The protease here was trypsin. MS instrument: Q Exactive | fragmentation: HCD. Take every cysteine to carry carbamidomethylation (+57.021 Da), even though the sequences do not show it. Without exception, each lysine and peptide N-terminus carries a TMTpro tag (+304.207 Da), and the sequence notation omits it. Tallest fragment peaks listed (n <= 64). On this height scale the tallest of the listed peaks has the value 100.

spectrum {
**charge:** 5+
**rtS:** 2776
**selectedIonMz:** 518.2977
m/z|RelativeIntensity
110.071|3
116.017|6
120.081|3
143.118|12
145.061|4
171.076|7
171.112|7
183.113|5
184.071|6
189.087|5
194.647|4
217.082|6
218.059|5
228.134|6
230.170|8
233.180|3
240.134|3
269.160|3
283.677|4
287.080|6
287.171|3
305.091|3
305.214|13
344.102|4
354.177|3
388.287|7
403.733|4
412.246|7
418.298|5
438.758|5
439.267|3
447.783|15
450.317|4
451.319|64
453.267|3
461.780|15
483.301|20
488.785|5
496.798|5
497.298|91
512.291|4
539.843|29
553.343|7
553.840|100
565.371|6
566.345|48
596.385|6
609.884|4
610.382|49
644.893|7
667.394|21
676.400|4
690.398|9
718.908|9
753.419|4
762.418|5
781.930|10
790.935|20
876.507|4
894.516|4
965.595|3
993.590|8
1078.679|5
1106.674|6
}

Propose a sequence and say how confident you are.
HRPQVAIICGSGLGGLTDK
How sure: almost certain, 99%

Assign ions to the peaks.
553.840 → b7^2
497.298 → b6^2
451.319 → y1
610.382 → b8^2
566.345 → y2
667.394 → y3
790.935 → b12^2
461.780 → b5^2
305.214 → tag ion
143.118 → int. VA-28
781.930 → b12-18^2
718.908 → b10^2
690.398 → b9^2
993.590 → b6
171.112 → int. VA
412.246 → b4^2
217.082 → int. TD
1106.674 → b7
287.080 → int. CGS-18
228.134 → int. QV
189.087 → int. TD-28
1078.679 → a7
488.785 → b6-17^2
438.758 → y6-18^2
762.418 → b11^2
218.059 → int. CG
753.419 → b11-18^2
876.507 → y6-18
403.733 → b4-17^2
283.677 → y2^2
145.061 → int. GS
894.516 → y6
110.071 → H immonium
453.267 → b5-17^2
965.595 → a6
305.091 → int. CGS

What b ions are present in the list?
b4, b5, b6, b7, b8, b9, b10, b11 and b12.

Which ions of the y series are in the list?
y1, y2, y3 and y6.

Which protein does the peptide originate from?
Purine nucleoside phosphorylase (PNP, P00491), residues 23 to 41.